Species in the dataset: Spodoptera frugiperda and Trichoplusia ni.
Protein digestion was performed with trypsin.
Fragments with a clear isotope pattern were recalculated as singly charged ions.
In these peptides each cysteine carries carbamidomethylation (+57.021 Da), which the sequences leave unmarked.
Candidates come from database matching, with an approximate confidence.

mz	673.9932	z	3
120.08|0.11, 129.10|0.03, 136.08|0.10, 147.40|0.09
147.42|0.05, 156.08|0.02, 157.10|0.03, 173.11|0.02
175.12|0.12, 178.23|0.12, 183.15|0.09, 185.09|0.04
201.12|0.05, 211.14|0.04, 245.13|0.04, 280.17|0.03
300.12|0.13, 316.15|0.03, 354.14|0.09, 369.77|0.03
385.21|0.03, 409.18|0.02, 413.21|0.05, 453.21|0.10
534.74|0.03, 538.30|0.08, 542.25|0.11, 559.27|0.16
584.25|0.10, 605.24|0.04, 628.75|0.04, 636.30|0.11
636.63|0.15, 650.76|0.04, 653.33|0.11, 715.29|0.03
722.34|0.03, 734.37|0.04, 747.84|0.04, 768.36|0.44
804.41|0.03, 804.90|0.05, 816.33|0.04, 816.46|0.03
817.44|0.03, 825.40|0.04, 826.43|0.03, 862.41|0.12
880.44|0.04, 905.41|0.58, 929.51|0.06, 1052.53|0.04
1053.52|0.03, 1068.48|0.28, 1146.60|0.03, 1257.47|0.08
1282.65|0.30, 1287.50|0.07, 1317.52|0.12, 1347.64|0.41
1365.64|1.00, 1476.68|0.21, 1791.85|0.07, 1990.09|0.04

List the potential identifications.
LPSDLEPTVYHN(deam)DLYSR
P(correct): 99%
Other possibilities: none found

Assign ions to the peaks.
| m/z | ion |
|---|---|
| 1365.64 | y11 |
| 905.41 | y7 |
| 768.36 | y6 |
| 1347.64 | y11-H2O |
| 1068.48 | y8 |
| 1476.68 | y12-H2O |
| 300.12 | internal-PSD |
| 175.12 | y1 |
| 542.25 | internal-PSDLE |
| 653.33 | y5 |
| 636.30 | y5-NH3 |
| 453.21 | y7^2 |
| 136.08 | imm. Y |
| 183.15 | a2 |
| 538.30 | y4 |
| 413.21 | b4 |
| 201.12 | internal-TV |
| 185.09 | internal-PS |
| 747.84 | y12^2 |
| 734.37 | b7-H2O |
| 211.14 | b2 |
| 385.21 | a4 |
| 316.15 | internal-SDL |
| 157.10 | internal-PS-CO |
| 280.17 | b3-H2O |
| 534.74 | y8^2 |

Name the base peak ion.
At m/z 1365.64 the ion is y11, which denotes the last 11 residues (PTVYHNDLYSR), charge 1+.

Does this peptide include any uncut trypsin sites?
None.

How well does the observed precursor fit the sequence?
We calculate m/z 673.9935, so the error is -0.4 ppm.

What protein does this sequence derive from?
Uncharacterized protein LOC113508696 (LOC113508696, A0A7E5X4Z5, Trichoplusia ni), residues 595 to 611.